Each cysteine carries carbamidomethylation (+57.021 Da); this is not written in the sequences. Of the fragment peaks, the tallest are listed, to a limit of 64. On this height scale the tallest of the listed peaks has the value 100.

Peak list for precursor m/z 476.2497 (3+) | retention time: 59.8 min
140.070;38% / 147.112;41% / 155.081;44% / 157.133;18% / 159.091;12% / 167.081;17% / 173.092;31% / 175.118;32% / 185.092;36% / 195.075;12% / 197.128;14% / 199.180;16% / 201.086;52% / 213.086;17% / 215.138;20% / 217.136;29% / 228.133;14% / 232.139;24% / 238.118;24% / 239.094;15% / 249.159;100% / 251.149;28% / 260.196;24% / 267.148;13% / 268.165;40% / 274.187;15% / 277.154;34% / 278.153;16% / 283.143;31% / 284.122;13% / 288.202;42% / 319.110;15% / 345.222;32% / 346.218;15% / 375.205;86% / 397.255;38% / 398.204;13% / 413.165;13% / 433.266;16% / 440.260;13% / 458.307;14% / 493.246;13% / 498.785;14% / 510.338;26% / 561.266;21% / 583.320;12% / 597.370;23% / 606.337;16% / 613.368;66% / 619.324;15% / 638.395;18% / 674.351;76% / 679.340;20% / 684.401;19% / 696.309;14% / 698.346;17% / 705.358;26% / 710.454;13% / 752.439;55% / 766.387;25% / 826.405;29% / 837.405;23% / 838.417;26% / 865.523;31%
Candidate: ETAEMLNQLHIK (confidence 0.99)
PTMs: none; Formula: C61H103N17O20S; Precursor mass error: -0.9 ppm; Matched intensity: 18%; Bond coverage: 8 of 11; Measured neutral mass: 1425.727 Da
Marked peaks: y1 +K = 147.11; y2 +I = 260.20; y3 +H = 397.26; y4 +L = 510.34; y5 +Q = 638.40; y6 +N = 752.44; y7 +L = 865.52; y7^2 = 433.27; y8^2 +M = 498.79; b2-H2O = 213.09; b3-H2O = 284.12; b4-H2O = 413.17

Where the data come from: Organism(s): Homo sapiens. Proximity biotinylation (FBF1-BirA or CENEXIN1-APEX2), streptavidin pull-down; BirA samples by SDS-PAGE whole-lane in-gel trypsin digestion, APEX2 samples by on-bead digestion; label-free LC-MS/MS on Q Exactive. Sample details: strain: RPTEC/TERT1; material: renal proximal tubular epithelial cells; genotype: APEX2 only; extract: streptavidin enrichment of biotinylated proteins. The digesting enzyme was trypsin. Spectra from Q Exactive.